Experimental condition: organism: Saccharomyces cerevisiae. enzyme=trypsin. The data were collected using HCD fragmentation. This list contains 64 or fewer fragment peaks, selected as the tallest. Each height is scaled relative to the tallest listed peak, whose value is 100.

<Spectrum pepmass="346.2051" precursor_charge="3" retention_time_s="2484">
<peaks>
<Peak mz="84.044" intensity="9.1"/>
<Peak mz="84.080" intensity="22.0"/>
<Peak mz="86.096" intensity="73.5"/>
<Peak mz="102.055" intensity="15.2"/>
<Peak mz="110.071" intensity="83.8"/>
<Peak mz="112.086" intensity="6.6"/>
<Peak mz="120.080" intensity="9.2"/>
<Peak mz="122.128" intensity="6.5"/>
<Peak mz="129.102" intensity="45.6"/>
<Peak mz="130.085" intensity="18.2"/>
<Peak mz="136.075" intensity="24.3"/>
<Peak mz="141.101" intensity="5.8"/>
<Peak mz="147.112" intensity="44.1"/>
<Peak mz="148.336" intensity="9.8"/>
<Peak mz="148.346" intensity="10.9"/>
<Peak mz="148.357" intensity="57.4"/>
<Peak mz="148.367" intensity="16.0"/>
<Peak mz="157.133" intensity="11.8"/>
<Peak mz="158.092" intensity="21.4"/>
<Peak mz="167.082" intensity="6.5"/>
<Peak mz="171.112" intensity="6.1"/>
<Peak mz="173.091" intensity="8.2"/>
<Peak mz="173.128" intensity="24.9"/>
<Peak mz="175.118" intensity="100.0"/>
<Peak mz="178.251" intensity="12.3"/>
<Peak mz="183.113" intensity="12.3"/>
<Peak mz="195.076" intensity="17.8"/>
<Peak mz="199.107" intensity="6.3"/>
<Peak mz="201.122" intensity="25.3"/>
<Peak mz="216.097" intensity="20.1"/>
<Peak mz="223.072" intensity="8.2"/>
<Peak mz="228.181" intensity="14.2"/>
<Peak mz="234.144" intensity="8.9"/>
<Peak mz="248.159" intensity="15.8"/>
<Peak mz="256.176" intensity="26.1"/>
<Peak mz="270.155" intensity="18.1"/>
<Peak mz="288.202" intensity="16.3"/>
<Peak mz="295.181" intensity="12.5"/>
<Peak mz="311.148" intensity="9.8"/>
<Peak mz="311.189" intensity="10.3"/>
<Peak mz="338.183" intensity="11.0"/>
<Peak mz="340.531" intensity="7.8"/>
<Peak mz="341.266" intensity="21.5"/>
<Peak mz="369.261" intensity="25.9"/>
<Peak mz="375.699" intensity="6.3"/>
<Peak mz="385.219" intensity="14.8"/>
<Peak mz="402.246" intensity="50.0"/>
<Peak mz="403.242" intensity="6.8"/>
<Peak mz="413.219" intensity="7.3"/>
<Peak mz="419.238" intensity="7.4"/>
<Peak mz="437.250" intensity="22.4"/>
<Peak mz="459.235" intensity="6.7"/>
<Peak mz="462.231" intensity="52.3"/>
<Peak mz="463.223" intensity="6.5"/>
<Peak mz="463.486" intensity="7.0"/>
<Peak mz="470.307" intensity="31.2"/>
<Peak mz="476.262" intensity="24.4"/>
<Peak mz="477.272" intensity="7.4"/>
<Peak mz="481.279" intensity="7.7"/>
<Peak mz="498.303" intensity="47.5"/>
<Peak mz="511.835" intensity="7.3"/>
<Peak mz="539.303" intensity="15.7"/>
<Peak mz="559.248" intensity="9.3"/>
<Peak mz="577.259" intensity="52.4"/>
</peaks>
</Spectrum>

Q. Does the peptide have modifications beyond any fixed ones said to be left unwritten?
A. The answer is no.

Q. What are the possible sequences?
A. RVIEHNLR
Match confidence: 0.99
Close rivals: none in contention

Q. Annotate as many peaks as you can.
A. 84.04 imm. E-H2O; 86.10 imm. L/I; 102.06 imm. E; 110.07 imm. H; 112.09 imm. R-NH3; 120.08 b2-NH3++; 158.09 y1-NH3; 175.12 y1; 228.18 a2; 256.18 b2; 270.16 y4++; 288.20 y2; 340.53 precursor-NH3+++; 341.27 a3; 369.26 b3; 385.22 y3-NH3; 402.25 y3; 470.31 a4; 481.28 b4-NH3; 498.30 b4; 539.30 y4

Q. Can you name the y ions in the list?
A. y1, y2, y3 and y4.

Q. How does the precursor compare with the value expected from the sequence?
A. Calculated m/z: 346.2052; error: -0.3 ppm.

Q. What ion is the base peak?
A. Ion: y1. m/z: 175.118. Corresponds to the last residue (R), charge 1+.